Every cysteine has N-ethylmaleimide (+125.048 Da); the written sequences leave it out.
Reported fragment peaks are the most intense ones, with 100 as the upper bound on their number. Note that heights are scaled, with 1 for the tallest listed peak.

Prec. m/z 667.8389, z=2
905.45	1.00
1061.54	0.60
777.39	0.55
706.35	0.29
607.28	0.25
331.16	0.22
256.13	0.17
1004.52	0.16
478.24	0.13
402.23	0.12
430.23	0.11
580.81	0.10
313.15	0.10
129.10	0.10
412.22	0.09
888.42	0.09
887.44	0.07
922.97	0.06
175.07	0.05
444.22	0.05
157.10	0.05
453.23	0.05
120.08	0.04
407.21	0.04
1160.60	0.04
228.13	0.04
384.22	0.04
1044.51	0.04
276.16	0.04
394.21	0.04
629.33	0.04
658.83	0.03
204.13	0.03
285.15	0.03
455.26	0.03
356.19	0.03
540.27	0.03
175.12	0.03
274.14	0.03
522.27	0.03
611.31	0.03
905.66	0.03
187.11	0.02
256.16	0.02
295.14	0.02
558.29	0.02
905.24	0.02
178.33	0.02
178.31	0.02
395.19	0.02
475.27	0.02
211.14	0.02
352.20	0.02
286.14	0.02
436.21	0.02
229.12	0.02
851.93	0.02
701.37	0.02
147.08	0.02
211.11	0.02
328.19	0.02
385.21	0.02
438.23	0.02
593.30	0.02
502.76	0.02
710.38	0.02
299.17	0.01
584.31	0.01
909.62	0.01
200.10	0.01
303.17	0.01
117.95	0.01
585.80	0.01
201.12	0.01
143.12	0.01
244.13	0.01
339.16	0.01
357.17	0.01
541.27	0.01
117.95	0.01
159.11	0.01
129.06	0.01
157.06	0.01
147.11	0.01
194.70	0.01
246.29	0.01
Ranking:
1. SSVGVQAVEAMTR | 0.99
Modified residues: none; Elemental formula: C54H95N17O20S; Monoisotopic mass: 1333.6660 Da; Precursor error: -2.1 ppm; Intensity explained: 87%; Cleavages seen: 11 of 12; From protein: Mpv17 / PMP22 family-domain containing protein (FGENESH: predicted gene_3.670, A0A0K3CBW0); Location: 132-144; Organism: Rhodotorula toruloides; Precursor neutral mass: 1333.663 Da; Residues whose order the peaks leave open: none
Peak labels:
129.10 internal-VG-CO
147.08 a2
157.06 b2-H2O
157.10 internal-VG
159.11 internal-SV-CO
175.07 b2
175.12 y1
187.11 internal-SV
200.10 internal-QA
201.12 internal-VE-CO
211.11 internal-VE-H2O
228.13 internal-VQ
229.12 internal-VE
244.13 internal-SVG
256.13 b3-H2O
274.14 b3
276.16 y2
285.15 internal-GVQ
299.17 internal-VQA
303.17 a4
313.15 b4-H2O
331.16 b4
356.19 internal-GVQA
384.22 internal-VGVQ
402.23 a5
407.21 y3
412.22 b5-H2O
430.23 b5
444.22 y8-H2O++
453.23 y8++
478.24 y4
502.76 y9++
522.27 y10-H2O++
540.27 b6-H2O
558.29 b6
580.81 y11++
607.28 y5
611.31 b7-H2O
629.33 b7
658.83 p-H2O++
706.35 y6
710.38 b8-H2O
777.39 y7
887.44 y8-H2O
888.42 y8-NH3
905.45 y8
1004.52 y9
1044.51 y10-NH3
1061.54 y10
1160.60 y11

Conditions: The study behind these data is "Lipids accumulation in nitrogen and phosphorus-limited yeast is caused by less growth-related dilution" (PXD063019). Species listed for the study: Yarrowia lipolytica and Rhodotorula toruloides. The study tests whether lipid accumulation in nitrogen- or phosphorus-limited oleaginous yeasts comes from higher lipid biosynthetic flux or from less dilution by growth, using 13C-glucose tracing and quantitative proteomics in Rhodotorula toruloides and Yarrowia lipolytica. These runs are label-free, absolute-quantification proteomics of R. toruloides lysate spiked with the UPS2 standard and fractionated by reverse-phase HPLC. Sample details: strain: IFO0880; material: cells; method: label-free data-dependent acquisition, Orbitrap Fusion Lumos. Peptides were produced with trypsin as the protease. Peptides were fragmented with HCD.